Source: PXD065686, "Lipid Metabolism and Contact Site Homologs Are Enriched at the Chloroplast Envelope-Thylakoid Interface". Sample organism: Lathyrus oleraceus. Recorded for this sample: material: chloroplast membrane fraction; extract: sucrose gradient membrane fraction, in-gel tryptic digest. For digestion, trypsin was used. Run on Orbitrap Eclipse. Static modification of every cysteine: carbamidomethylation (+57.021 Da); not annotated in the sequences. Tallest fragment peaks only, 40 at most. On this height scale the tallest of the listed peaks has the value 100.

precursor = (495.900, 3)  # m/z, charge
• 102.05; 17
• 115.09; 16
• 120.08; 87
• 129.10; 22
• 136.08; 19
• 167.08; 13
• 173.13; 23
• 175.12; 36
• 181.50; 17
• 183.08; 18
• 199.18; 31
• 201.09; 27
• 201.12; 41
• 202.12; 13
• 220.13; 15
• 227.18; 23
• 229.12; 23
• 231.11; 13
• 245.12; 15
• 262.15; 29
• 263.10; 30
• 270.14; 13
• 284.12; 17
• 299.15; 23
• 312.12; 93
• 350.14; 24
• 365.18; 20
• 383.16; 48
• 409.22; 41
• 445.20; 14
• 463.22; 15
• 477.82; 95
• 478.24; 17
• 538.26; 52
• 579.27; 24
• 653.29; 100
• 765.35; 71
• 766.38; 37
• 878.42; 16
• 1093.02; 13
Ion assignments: 653.29 (y5), 120.08 (Imm-F), 538.26 (y4), 409.22 (y3), 766.38 (y6), 175.12 (y1), 263.10 (b2), 262.15 (y2), 350.14 (b3), 102.05 (Imm-E), 463.22 (b4), 245.12 (y2-NH3)
Hits: {"FDSLEQLDEFSR": "secure"}
Neutral mass: 1484.678 Da